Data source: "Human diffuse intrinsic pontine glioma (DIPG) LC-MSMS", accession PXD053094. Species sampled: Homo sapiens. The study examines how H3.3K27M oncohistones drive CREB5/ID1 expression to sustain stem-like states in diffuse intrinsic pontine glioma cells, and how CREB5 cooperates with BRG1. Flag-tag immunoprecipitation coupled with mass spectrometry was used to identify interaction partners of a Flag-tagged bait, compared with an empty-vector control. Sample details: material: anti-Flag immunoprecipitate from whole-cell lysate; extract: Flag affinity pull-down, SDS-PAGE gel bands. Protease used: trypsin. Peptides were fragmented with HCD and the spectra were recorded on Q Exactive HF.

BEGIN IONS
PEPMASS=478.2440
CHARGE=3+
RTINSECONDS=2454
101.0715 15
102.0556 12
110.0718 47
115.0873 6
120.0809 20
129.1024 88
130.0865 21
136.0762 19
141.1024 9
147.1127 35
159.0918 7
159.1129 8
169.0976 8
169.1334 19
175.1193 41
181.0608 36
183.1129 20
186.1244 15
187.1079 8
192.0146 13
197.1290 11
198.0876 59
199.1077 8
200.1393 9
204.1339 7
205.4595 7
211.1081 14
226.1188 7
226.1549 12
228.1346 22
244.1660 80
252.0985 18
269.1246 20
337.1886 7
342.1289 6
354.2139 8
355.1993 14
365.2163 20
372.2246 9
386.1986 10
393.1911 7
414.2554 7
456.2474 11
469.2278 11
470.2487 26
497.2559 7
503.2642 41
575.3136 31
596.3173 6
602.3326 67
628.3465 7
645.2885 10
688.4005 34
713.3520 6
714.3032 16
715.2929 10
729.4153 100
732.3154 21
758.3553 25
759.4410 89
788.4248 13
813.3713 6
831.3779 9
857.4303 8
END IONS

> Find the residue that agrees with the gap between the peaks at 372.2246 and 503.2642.
Taking the difference yields 131.0396, in agreement with methionine (M), residue mass 131.0405.

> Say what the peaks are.
y1 147.1127, y2 244.1660, y3 372.2246, y4 503.2642, y5 602.3326, y7 788.4248, b2 186.1244, b6 645.2885, b7 732.3154, b8 831.3779, y1-H2O 129.1024, y1-NH3 130.0865, y2-H2O 226.1549, y3-H2O 354.2139, y3-NH3 355.1993, b2-NH3 169.0976, b7-H2O 714.3032, b7-NH3 715.2929, b8-H2O 813.3713, imm. Q 101.0715, imm. E 102.0556

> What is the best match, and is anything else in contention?
GKENTDSVVMQPK
ID confidence: high, 99%

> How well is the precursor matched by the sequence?
Theory gives m/z 478.2415; the error is then +5.2 ppm.

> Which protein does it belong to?
CCAAT/enhancer-binding protein zeta (CEBPZ, Q03701), residues 769 to 781.

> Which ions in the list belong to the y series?
y1, y2, y3, y4, y5 and y7.